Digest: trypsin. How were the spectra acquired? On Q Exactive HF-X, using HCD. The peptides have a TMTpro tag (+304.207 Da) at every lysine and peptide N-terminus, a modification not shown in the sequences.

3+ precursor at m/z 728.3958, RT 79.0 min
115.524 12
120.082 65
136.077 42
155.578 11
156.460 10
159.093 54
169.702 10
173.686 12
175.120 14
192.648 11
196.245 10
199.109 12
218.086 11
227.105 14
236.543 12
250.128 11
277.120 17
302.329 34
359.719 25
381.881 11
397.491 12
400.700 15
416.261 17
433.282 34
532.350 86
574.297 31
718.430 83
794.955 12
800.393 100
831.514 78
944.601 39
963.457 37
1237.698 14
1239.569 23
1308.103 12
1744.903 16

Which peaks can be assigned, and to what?
175.12 (y1); 574.30 (y6); 800.39 (y8); 400.70 (y8++); 963.46 (y9); 1239.57 (y11); 433.28 (b1); 532.35 (b2); 718.43 (b3); 831.51 (b4); 944.60 (b5); 199.11 (PE-CO internal); 227.11 (PE internal); 277.12 (FE internal); 120.08 (immonium F); 136.08 (immonium Y); 159.09 (immonium W)

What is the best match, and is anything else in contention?
QVWLLFEYPESSGPAR (prob. 99%)

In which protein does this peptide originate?
Potassium voltage-gated channel subfamily A member 6 (Kcna6, Q61923), residues 159 to 174 (not unique: other genes encoding it, 3).

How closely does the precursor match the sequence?
m/z (calc) = 728.3867; error = +12.5 ppm.

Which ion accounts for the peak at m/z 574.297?
Ion y6 is the peak at m/z 574.297: the last 6 residues (SSGPAR), charge 1+.